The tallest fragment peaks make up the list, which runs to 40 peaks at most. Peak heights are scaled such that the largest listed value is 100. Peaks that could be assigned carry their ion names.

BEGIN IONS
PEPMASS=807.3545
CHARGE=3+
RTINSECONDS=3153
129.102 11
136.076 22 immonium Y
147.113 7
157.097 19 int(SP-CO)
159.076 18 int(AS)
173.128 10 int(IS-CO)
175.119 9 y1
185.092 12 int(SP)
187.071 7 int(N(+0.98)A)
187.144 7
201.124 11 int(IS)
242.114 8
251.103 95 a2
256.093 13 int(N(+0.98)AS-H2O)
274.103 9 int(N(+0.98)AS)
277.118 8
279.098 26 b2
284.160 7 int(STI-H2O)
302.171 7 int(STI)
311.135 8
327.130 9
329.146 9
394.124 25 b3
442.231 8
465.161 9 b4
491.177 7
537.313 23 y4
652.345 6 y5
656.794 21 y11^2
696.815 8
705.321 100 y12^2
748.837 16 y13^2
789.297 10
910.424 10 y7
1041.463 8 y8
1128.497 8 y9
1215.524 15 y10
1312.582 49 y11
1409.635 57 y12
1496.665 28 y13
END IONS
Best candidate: DYN(+0.98)ASASTISPPSSMEEDKFSR
Assignment confidence: secure
Formula: C101H154N26O41S | Theoretical neutral mass: 2419.0485 Da | Precursor error: -2.8 ppm | Bonds covered: 13 of 21 | Protein: Microtubule-associated protein 1B (MAP1B, P46821) | Protein positions: 1199-1220 | Residues whose order the peaks leave open: D1-Y2, S5-I9, K19-S21

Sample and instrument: Sample from Homo sapiens. The sample: clinical group: histologically normal; time: adult; material: frontal cortex; extract: basic reversed-phase peptide fractionation; method: basic reversed-phase fractionation, LTQ Orbitrap Elite; fraction: 21. Proteolysis: trypsin. The peptide ions were fragmented by HCD.